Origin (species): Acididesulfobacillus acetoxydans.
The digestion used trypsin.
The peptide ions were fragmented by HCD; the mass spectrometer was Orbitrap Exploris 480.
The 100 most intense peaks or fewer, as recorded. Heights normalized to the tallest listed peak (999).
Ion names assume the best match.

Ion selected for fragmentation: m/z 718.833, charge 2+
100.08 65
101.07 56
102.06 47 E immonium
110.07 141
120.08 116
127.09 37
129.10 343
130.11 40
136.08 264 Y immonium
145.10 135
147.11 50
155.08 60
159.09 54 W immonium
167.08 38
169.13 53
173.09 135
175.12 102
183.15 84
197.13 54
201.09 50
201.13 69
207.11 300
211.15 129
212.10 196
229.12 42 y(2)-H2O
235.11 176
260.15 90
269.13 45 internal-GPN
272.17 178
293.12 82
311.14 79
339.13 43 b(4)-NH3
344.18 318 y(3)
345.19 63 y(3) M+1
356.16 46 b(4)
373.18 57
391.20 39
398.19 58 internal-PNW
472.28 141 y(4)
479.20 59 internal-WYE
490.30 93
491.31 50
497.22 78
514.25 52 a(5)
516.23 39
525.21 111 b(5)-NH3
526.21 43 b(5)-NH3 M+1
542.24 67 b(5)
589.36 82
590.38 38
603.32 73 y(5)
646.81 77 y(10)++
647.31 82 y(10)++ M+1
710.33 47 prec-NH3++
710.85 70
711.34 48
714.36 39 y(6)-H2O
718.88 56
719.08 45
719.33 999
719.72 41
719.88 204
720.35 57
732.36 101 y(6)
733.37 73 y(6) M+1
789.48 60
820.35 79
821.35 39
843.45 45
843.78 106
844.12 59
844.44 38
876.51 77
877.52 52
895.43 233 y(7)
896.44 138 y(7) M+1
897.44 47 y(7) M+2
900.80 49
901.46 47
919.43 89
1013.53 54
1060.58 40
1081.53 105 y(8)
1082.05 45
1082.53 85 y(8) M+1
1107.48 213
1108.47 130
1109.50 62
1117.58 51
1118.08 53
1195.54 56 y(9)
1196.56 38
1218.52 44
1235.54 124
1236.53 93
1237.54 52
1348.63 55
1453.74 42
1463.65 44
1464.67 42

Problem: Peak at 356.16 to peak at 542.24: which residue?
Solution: It works out to 186.08, which fits tryptophan (W) (residue mass 186.08).

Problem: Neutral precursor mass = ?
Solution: Multiplying (m/z − 1.00728) by 2 gives a neutral mass of 1435.651 Da.

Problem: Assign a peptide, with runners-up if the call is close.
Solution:
  SGPNWYEMKPLD | very high